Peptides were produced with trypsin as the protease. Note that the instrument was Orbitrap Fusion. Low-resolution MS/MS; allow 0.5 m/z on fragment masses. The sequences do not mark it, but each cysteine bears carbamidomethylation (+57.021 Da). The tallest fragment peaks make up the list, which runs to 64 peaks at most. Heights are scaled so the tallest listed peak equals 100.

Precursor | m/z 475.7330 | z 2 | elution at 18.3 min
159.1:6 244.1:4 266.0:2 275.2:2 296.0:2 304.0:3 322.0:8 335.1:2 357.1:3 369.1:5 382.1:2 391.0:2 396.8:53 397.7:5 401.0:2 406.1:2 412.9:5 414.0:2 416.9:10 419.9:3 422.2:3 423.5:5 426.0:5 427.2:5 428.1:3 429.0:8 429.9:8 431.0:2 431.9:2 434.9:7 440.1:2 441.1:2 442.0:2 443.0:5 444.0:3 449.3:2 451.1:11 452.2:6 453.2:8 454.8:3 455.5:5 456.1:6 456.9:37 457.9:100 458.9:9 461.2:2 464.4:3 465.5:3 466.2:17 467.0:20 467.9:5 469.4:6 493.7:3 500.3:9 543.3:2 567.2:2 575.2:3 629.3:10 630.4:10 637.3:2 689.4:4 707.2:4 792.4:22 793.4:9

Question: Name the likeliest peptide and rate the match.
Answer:
* SAYEGGAAPK (99%)

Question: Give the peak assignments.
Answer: 159.1 b2, 244.1 y2, 322.0 b3, 396.8 y8++, 451.1 b4, 467.0 p-H2O++, 500.3 y6, 629.3 y7, 689.4 b8-H2O, 707.2 b8, 792.4 y8, 793.4 y8 isotope

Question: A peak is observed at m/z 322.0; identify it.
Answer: m/z 322.0 = b3; the first 3 residues (SAY), charge 1+.

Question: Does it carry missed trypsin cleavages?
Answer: No site was missed.

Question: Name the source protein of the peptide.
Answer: phosphoenolpyruvate--glycerone phosphotransferase (dhaL, A0AAC9QR66), residues 149 to 158; number of other genes with the same peptide: 1.

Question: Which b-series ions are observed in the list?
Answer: b2, b3, b4 and b8.